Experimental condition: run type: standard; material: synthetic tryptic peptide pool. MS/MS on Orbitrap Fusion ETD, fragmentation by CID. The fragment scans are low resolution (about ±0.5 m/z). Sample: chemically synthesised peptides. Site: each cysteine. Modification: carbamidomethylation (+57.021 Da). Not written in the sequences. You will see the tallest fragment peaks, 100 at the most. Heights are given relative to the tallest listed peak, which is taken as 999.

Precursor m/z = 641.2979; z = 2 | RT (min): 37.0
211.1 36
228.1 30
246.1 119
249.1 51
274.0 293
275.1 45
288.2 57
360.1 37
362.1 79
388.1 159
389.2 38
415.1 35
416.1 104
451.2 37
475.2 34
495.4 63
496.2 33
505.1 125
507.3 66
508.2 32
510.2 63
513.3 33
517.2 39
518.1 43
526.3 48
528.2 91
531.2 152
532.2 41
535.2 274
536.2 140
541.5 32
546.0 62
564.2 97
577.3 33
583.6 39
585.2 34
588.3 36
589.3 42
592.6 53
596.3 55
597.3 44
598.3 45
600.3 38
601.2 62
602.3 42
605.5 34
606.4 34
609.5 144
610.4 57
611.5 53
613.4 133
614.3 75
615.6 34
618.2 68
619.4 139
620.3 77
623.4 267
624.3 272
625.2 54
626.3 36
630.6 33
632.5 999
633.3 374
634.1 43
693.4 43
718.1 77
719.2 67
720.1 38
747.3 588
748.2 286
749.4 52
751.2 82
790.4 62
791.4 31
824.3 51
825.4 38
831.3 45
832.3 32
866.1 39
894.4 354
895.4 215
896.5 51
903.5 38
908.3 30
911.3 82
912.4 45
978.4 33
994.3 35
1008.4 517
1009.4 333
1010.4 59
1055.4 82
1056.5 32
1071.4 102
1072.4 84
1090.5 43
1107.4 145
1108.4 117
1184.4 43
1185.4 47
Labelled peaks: y2 +IR (288.2), y3 +Q (416.1), y4 +D (531.2), y6 +TD (747.3), y7 +F (894.4), y8 +N (1008.4), b2 +SW (274.0), b3 +N (388.1), b4 +F (535.2), b6 +TD (751.2), b8 +DQ (994.3), b9 +I (1107.4), y4-H2O (513.3), b4-H2O (517.2), b4-NH3 (518.1), b5-H2O (618.2), b9-NH3 (1090.5), a2 (246.1), a3 (360.1), a4 (507.3), parent-H2O^2 (632.5), b3 iso1 (389.2), y4 iso1 (532.2), y6 iso1 (748.2), y7 iso1 (895.4), y8 iso1 (1009.4), b9 iso1 (1108.4)
Putative peptide: SWNFTDDQIR
Estimated probability: 99%
PTMs: none
Mass error: +2.1 ppm
Observed mass: 1280.581 Da